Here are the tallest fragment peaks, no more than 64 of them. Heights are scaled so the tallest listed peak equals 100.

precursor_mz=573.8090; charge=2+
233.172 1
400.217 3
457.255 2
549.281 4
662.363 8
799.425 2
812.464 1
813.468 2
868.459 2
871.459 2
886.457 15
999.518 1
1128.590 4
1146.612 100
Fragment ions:
- 1146.61: precursor
- 886.46: y6
- 662.36: y4
- 549.28: y3
- 400.22: y5 2+
- 799.43: y5
- 812.46: b6
Matches: {"FISHIK(+86.04)C(+57.02)R": 0.90}
Modified residues: hydroxyisobutyrylation on K6 and carbamidomethylation on C7
Formula: C51H83N15O13S
Monoisotopic mass: 1145.6015 Da
Mass error: +1.7 ppm
Share of listed intensity explained: 91%
Bonds covered: 5 of 7
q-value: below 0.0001
Observed mass: 1145.603 Da

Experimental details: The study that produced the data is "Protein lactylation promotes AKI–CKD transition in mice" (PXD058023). The sample derives from Mus musculus. Kidney tissue ground in liquid nitrogen and lysed in 8 M urea with deacetylase inhibitors (NAM, TSA). Proteins reduced with DTT, alkylated with iodoacetamide and digested with trypsin. Lactyl-lysine peptides enriched, analysed by LC-MS/MS on a timsTOF Pro. Recorded for this sample: material: kidney. The digest was prepared with trypsin. Acquired on timsTOF Pro. Fragments with a clear isotope pattern were recalculated as singly charged ions.